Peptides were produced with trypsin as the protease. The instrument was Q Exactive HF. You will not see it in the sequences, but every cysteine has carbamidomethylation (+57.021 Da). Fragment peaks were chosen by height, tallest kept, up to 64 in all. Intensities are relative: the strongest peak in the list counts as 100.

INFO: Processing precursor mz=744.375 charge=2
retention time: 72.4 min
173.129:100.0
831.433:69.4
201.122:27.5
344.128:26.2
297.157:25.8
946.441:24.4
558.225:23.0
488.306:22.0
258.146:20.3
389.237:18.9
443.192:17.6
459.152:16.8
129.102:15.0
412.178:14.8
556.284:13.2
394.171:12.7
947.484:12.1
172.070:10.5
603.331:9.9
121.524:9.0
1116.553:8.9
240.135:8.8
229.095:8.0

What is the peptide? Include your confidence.
SLGNGIDPMDVIEK [99%]

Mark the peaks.
389.237: y3 | 488.306: y4 | 603.331: y5 | 831.433: y7 | 946.441: y8 | 1116.553: y10 | 201.122: b2 | 258.146: b3 | 129.102: y1-18 | 240.135: b3-18 | 412.178: b5-17 | 173.129: a2 | 172.070: int GN | 344.128: int DPM | 443.192: int PMDV | 459.152: int DPMD